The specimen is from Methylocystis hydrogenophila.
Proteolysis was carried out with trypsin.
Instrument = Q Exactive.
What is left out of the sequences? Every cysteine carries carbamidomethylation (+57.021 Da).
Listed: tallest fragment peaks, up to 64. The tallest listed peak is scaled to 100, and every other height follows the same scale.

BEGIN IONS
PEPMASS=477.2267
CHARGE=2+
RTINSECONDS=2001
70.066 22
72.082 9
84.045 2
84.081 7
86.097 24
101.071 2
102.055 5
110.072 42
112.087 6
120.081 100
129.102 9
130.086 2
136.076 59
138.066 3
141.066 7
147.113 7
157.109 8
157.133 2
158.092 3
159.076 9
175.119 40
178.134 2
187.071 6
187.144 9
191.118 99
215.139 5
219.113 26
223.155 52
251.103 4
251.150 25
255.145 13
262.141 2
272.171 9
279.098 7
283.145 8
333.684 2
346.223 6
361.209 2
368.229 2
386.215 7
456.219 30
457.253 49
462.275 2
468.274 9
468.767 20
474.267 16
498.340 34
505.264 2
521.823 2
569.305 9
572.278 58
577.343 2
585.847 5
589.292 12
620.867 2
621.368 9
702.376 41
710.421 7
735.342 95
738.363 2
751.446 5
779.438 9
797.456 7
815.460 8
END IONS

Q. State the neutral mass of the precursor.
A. The neutral mass is 952.439 Da, from (m/z − 1.00728) × 2.

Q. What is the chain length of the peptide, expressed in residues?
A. 8 residues.

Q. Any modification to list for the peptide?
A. No modification to report.

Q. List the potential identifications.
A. AFYDANPR 99%

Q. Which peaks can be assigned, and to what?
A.
| m/z | ion |
|---|---|
| 120.081 | Imm-F |
| 191.118 | a2 |
| 735.342 | y6 |
| 136.076 | Imm-Y |
| 572.278 | y5 |
| 457.253 | y4 |
| 175.119 | y1 |
| 219.113 | b2 |
| 70.066 | Imm-P |
| 255.145 | y2-17 |
| 159.076 | internal-DA-28 |
| 272.171 | y2 |
| 157.109 | y1-18 |
| 386.215 | y3 |
| 279.098 | internal-YD |
| 187.071 | internal-DA |
| 112.087 | Imm-R-17 |
| 251.103 | internal-YD-28 |
| 158.092 | y1-17 |
Apparently also in the isolation window: RSPDLPLR (2+), giving b4 456.219, y4 498.340, b5 569.305, y6 710.421, b7 779.438, y7 797.456